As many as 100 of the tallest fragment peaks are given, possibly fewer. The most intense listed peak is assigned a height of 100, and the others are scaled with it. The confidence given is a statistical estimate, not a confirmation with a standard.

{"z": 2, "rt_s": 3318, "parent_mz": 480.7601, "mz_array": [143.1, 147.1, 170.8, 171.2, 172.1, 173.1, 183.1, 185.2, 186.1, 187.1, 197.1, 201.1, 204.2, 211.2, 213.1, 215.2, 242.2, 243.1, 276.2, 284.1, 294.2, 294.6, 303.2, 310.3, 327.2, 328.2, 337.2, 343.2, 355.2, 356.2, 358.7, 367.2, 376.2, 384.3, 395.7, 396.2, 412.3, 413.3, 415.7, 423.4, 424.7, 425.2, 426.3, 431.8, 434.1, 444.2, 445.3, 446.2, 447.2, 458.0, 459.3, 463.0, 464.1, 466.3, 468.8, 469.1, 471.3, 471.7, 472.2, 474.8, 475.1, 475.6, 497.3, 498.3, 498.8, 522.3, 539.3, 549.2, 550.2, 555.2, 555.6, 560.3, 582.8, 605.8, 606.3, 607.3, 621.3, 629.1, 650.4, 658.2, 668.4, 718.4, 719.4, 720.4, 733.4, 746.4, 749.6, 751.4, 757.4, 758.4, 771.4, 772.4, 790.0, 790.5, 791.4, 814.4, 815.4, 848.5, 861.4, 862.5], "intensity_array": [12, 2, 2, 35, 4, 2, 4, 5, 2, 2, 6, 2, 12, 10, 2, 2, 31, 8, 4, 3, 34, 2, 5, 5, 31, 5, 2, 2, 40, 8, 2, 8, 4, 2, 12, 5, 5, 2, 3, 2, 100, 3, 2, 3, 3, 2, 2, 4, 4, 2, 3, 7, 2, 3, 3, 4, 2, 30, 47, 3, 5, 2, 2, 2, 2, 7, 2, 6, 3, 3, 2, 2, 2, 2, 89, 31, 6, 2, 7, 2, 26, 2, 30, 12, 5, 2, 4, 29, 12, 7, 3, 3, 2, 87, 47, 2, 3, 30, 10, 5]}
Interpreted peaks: 143.1: a2; 147.1: y1; 171.2: b2; 204.2: y2; 242.2: b3; 303.2: y3; 327.2: a4; 337.2: b4-18; 355.2: b4; 356.2: b4 13C; 395.7: y8^2+; 412.3: b5; 472.2: precursor-18^2+; 549.2: y5; 550.2: y5 13C; 606.3: y6; 607.3: y6 13C; 719.4: y7; 720.4: y7 13C; 757.4: b8; 758.4: b8 13C; 790.5: y8; 791.4: y8 13C; 814.4: b9; 861.4: y9; 862.5: y9 13C
Possible sequences:
- VAALGDMVGK (confidence 99%)
Modifications: none
Theoretical neutral mass: 959.5110 Da
Mass error: -5.6 ppm
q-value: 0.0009
From protein: Cysteine synthase (AB1Y20_004784, A0AB34IZ40)

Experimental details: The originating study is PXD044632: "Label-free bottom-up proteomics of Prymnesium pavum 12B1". The sample is from Prymnesium parvum. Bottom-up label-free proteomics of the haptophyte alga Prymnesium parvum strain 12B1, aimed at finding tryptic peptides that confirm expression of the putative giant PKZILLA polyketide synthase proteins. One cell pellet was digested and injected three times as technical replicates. Conditions of this sample: strain: 12B1; material: lyophilized cell pellet; extract: tryptic peptides (urea/SDS lysate). Cleaved with trypsin. Acquired on Orbitrap Fusion with CID. Low-resolution MS/MS; allow 0.5 m/z on fragment masses.